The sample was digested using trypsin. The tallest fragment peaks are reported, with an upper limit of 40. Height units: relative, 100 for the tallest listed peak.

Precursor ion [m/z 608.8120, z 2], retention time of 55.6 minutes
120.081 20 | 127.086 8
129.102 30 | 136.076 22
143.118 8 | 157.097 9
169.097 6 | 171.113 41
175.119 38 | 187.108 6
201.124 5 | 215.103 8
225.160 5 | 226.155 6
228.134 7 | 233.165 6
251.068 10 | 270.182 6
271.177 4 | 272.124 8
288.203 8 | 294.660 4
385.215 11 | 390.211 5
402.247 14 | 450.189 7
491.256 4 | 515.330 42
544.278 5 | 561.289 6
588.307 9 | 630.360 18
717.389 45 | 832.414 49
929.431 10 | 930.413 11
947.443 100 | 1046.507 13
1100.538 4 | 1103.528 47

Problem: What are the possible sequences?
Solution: LGVDDSDINLR - confident

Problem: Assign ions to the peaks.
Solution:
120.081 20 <n/a> | 127.086 8 <n/a>
129.102 30 <GV-CO internal> | 136.076 22 <n/a>
143.118 8 <a2+> | 157.097 9 <GV internal>
169.097 6 <n/a> | 171.113 41 <b2+>
175.119 38 <y1+> | 187.108 6 <VD-CO internal>
201.124 5 <n/a> | 215.103 8 <VD internal>
225.160 5 <n/a> | 226.155 6 <n/a>
228.134 7 <IN internal> | 233.165 6 <n/a>
251.068 10 <n/a> | 270.182 6 <b3+>
271.177 4 <y2-NH3+> | 272.124 8 <GVD internal>
288.203 8 <y2+> | 294.660 4 <n/a>
385.215 11 <n/a> | 390.211 5 <n/a>
402.247 14 <y3+> | 450.189 7 <n/a>
491.256 4 <n/a> | 515.330 42 <y4+>
544.278 5 <n/a> | 561.289 6 <n/a>
588.307 9 <n/a> | 630.360 18 <y5+>
717.389 45 <y6+> | 832.414 49 <y7+>
929.431 10 <b9+> | 930.413 11 <y8-NH3+>
947.443 100 <y8+> | 1046.507 13 <y9+>
1100.538 4 <n/a> | 1103.528 47 <y10+>

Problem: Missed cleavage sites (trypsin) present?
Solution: No missed cleavages.

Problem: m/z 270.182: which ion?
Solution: m/z 270.182 = b3+; the first 3 residues (LGV), charge 1+.